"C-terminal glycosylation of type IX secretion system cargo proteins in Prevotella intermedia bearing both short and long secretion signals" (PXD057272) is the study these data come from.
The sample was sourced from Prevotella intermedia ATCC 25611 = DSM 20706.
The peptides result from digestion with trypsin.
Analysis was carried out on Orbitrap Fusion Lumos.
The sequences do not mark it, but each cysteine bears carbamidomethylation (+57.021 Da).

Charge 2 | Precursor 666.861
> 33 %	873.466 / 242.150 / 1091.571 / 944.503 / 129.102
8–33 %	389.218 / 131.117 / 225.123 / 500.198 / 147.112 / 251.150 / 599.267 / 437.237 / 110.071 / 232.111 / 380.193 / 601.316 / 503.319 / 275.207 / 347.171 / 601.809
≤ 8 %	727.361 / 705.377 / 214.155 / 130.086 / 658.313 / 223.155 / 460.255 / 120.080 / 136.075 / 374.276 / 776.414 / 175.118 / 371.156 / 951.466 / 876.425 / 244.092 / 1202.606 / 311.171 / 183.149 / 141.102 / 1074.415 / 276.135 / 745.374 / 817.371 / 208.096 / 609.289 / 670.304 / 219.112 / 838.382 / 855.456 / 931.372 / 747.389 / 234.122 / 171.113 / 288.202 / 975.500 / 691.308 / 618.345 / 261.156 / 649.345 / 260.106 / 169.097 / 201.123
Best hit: IQFAPASDEVKK, probability 0.99
Theoretical neutral mass: 1331.7085 Da
Share of listed intensity explained: 77%
Cleavages seen: 10 of 11
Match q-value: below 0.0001
Stretches of unproven order: I1-Q2
Annotated peaks: {"120.080": "imm. F", "129.102": "y1-H2O", "130.086": "y1-NH3", "141.102": "AP-CO internal", "147.112": "y1", "169.097": "AP internal", "214.155": "a2", "219.112": "FA internal", "225.123": "b2-NH3", "242.150": "b2", "275.207": "y2", "276.135": "QF internal", "347.171": "QFA internal", "371.156": "PASD internal", "374.276": "y3", "380.193": "y7-NH3 2+", "389.218": "b3", "437.237": "y8 2+", "460.255": "b4", "500.198": "PASDE internal", "503.319": "y4", "599.267": "PASDEV internal", "601.316": "y5-NH3", "601.809": "y11-NH3 2+", "618.345": "y5", "705.377": "y6", "776.414": "y7", "855.456": "y8-H2O", "873.466": "y8", "944.503": "y9", "1091.571": "y10", "1202.606": "y11-NH3"}